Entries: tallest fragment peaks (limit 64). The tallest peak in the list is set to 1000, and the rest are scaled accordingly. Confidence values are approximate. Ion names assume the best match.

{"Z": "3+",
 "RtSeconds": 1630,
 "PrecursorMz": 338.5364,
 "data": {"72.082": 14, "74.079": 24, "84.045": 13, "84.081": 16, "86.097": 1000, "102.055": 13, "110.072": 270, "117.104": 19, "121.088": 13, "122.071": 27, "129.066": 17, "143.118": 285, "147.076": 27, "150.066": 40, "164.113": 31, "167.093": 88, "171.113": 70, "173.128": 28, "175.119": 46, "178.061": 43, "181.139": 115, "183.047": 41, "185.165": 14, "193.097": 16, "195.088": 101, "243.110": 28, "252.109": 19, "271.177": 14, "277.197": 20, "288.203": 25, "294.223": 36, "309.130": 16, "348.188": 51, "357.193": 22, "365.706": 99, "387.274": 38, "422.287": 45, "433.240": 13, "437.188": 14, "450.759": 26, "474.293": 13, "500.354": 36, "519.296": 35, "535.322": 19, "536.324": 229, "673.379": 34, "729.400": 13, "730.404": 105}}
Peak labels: 84.045 imm(Q-17), 86.097 imm(L/I), 110.072 imm(H), 143.118 a2, 164.113 y1-17, 167.093 internal GH-28, 171.113 b2, 181.139 y1, 195.088 internal GH, 243.110 internal NQ, 252.109 internal HN, 277.197 y2-17, 294.223 y2, 309.130 internal GHN, 357.193 y6-17^2, 365.706 y6^2, 437.188 internal GHNQ, 450.759 y8^2, 519.296 y4-17, 536.324 y4, 673.379 y5, 730.404 y6
Best hit: LGLGHNQIR(+6.02) (0.99)
Modifications: a heavy SILAC label on R9 | Elemental formula: C37[13C]6H74N16O12 | Calculated mass: 1012.5873 Da | Precursor mass error: +0.0 ppm | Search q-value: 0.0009 | Protein match: Biglycan (BGN, P21810) | Precursor neutral mass: 1012.587 Da

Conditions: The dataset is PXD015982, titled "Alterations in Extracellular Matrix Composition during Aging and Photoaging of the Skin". Sample: Homo sapiens. Protein cleavage by trypsin. Data were collected on LTQ Orbitrap Velos.